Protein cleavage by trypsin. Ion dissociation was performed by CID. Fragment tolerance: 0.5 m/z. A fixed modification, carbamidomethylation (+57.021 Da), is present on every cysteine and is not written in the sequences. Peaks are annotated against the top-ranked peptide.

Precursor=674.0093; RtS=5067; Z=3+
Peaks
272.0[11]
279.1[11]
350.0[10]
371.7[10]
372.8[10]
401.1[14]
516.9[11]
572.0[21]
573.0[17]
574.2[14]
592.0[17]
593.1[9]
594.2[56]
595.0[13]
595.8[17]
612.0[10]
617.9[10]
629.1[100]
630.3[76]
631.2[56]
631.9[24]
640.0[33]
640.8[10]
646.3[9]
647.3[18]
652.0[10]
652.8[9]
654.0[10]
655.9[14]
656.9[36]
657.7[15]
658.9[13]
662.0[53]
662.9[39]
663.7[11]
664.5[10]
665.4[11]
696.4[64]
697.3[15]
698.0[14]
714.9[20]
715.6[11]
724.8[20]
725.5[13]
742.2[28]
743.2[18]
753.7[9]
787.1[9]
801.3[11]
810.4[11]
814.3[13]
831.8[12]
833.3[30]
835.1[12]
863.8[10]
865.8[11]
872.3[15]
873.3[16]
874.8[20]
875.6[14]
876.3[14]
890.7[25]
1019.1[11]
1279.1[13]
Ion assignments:
m/z 272.0: y2+
m/z 371.7: y7++
m/z 401.1: y3+
m/z 572.0: y5+
m/z 592.0: b5+
m/z 594.2: y11++
m/z 629.1: y6+
m/z 640.0: b12++
m/z 696.4: b13++
m/z 714.9: y14++
m/z 724.8: b14++
m/z 742.2: y7+
m/z 801.3: b16-H2O++
m/z 810.4: b16++
m/z 833.3: b8+
m/z 865.8: b17-H2O++
m/z 872.3: y17++
m/z 874.8: b17++
Top candidate: YLDSLAGLWSTALGGNEPR - confident
Mass error: -0.0 ppm
Explained intensity: 39%
Bond coverage: 8 of 18
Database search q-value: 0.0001
Stretches of unproven order: Y1-L2, D3-L5, A6-L8, W9-A12, G15-N16, P18-R19